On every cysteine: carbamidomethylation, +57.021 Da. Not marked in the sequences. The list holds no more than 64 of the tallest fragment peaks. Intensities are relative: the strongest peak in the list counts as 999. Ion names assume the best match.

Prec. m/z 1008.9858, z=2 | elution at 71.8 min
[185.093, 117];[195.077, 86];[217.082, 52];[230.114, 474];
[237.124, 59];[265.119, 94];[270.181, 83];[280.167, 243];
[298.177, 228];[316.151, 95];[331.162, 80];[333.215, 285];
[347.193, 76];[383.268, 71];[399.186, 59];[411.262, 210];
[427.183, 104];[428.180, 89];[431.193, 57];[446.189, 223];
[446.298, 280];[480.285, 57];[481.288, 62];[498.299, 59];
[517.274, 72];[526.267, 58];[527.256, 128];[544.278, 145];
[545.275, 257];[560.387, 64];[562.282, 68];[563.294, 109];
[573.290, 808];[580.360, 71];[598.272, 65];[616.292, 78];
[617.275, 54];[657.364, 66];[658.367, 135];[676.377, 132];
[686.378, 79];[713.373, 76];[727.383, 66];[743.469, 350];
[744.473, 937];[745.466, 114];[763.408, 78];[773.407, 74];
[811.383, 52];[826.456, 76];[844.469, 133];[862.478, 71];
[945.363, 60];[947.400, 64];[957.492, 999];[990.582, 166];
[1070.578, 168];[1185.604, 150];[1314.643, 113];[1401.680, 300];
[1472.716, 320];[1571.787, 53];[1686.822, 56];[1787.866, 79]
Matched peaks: 185.093 = internal PS; 217.082 = internal TD; 230.114 = b2+; 280.167 = internal IPS-H2O; 298.177 = internal IPS; 316.151 = internal TDV; 331.162 = b3+; 347.193 = y3+; 427.183 = internal PEAE; 428.180 = b4-H2O+; 446.189 = b4+; 573.290 = y5+; 616.292 = b6+; 686.378 = y6+; 773.407 = y7+; 947.400 = b9+; 957.492 = y9+; 1070.578 = y10+; 1185.604 = y11+; 1314.643 = y12+; 1401.680 = y13+; 1472.716 = y14+; 1571.787 = y15+; 1686.822 = y16+; 1787.866 = y17+
Peptide call: TQTDVASEDIPSSLPEAEK [0.99]
PTMs: none
Chemical formula: C84H137N21O36
Precursor mass error: +1.8 ppm
Matched intensity: 50%
Bond coverage: 13 of 18
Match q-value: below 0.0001
Neutral mass: 2015.957 Da
Order taken from the database: T1-Q2, P11-S12, P15-E16, A17-K19

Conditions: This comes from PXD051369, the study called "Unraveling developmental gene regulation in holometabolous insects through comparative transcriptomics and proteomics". The sample analysed here came from Bombyx mori. Conditions of this sample: material: whole animal; time: pupa, day 3 post-pupation; stage: pupa. Protease: trypsin. Fragmentation: HCD; instrument: Orbitrap Exploris 480.